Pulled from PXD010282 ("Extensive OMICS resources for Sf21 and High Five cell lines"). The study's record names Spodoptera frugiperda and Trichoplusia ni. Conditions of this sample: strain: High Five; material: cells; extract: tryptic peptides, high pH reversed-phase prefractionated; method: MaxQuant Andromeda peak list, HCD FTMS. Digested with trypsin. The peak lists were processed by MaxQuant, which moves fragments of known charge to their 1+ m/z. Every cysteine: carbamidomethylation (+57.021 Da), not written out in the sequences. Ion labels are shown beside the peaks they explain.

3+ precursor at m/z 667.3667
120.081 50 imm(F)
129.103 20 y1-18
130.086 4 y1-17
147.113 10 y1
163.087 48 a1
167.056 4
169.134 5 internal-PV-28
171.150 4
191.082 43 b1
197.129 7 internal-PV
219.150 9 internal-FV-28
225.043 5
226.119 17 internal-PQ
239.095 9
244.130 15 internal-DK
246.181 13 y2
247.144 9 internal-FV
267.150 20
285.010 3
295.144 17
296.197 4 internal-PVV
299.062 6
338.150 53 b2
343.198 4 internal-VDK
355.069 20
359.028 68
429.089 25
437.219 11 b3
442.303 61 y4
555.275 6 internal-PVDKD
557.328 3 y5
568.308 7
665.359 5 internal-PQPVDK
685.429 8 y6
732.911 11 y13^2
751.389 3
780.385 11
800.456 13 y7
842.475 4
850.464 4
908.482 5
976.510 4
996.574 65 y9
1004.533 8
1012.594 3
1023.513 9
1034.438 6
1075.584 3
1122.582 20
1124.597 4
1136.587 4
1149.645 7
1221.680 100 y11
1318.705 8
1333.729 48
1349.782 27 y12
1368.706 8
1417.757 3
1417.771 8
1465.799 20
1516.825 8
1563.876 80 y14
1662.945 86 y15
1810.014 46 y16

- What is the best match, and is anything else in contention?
  [Carbamyl]-FFVVDKPQPVDKDPVVK
Probability correct: 0.85
Could also be: none of these, 0.15